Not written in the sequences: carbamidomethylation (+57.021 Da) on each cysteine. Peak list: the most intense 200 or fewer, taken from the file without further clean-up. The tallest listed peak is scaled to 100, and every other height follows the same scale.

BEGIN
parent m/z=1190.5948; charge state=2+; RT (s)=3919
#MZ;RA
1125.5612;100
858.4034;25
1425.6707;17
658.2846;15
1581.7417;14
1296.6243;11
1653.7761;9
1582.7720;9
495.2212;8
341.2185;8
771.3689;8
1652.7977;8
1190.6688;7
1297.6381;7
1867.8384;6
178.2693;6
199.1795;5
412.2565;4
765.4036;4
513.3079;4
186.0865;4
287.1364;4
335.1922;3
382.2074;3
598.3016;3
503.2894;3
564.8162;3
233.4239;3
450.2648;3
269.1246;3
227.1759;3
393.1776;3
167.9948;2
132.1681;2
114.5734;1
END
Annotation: y3 (335.1922), y4 (495.2212), y5 (658.2846), y6 (771.3689), y7 (858.4034), y10 (1125.5612), y12 (1296.6243), y13 (1425.6707), y15 (1581.7417), y16 (1652.7977), b2 (227.1759), b3 (341.2185), b4 (412.2565), b5 (513.3079), a2 (199.1795), int(NA) (186.0865), int(GNP) (269.1246), int(NAT) (287.1364), int(NPGL) (382.2074), y12 isotope (1297.6381)
Sequences that fit: {"IINATSQAGVEGNPGLSLYCSTK": "99%"}
PTMs: only the fixed ones; Calculated mass: 2379.1740 Da; Precursor mass error: +0.4 ppm; Explained intensity: 80%; Bonds covered: 14 of 22; Residues the ladder does not order: S6-Q7, G9-V10, G12-N13, P14-L16, S21-K23

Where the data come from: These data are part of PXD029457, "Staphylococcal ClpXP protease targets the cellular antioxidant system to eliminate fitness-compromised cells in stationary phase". The sample was sourced from Staphylococcus aureus. Digestion of the proteins employed trypsin. These spectra were measured on Orbitrap Fusion Lumos.